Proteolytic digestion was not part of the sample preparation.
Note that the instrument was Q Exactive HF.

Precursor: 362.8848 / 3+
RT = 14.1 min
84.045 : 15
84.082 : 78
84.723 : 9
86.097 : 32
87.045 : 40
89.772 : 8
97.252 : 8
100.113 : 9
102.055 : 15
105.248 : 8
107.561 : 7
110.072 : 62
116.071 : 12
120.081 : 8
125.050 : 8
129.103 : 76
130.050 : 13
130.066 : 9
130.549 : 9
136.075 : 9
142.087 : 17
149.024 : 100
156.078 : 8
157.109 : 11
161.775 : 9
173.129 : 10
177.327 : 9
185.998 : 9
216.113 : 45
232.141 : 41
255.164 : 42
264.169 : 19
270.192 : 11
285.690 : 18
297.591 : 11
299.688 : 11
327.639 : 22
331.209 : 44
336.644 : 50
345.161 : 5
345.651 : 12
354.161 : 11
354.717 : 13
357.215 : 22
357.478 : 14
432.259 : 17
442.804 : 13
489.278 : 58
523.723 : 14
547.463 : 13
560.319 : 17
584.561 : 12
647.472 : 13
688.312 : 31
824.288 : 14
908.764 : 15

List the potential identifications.
RLKEAGTVGR - 0.99

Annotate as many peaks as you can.
- y2 +GR, 232.141
- y3 +V, 331.209
- y4 +T, 432.259
- y5 +G, 489.278
- y6 +A, 560.319
- b2 +RL, 270.192
- b4^2 +KE, 264.169
- b5^2 +A, 299.688
- y1-18, 157.109
- b4-18^2, 255.164
- immonium E-18, 84.045
- immonium K-17, 84.082
- immonium L/I, 86.097
- immonium E, 102.055

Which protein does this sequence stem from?
Ketosamine-3-kinase (FN3KRP, Q9HA64), residues 121 to 130.